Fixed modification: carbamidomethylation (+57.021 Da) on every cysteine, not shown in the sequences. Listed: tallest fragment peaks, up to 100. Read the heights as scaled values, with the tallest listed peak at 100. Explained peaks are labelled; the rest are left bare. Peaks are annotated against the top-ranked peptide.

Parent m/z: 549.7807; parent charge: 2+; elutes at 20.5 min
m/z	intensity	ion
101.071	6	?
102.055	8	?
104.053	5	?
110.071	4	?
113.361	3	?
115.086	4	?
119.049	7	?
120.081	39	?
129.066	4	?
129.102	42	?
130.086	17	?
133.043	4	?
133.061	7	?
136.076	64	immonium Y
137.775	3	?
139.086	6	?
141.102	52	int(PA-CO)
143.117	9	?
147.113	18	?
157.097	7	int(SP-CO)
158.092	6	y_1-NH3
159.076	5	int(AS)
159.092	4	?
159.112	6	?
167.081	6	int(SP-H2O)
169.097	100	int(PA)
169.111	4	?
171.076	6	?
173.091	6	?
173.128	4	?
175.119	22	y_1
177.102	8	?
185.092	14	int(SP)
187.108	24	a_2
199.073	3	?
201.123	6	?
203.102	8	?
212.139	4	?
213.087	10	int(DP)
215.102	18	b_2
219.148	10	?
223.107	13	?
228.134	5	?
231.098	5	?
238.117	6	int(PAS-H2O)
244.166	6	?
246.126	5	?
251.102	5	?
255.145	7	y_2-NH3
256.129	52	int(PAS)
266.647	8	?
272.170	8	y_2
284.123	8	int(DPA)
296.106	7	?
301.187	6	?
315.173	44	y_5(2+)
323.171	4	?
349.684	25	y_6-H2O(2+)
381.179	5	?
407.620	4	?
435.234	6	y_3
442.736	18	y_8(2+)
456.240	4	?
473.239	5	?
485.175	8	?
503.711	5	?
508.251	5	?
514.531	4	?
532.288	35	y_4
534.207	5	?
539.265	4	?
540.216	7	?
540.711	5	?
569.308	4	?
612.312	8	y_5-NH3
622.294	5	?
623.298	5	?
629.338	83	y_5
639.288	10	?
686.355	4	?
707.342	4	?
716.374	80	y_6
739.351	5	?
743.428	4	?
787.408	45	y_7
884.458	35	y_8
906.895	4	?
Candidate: VDPASPPYPR
How sure: 99%
Modified residues: none; Formula: C50H75N13O15; Monoisotopic mass: 1097.5506 Da; Precursor error: -3.4 ppm; Bond coverage: 8 of 9; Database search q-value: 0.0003; Measured neutral mass: 1097.547 Da; Order not fixed by the main ion series: V1-D2

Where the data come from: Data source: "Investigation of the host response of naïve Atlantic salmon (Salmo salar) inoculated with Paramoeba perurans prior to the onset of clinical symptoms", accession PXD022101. The material is from Salmo salar. Conditions of this sample: material: blood serum. Proteolysis: trypsin. Run on Q Exactive, fragmented with HCD.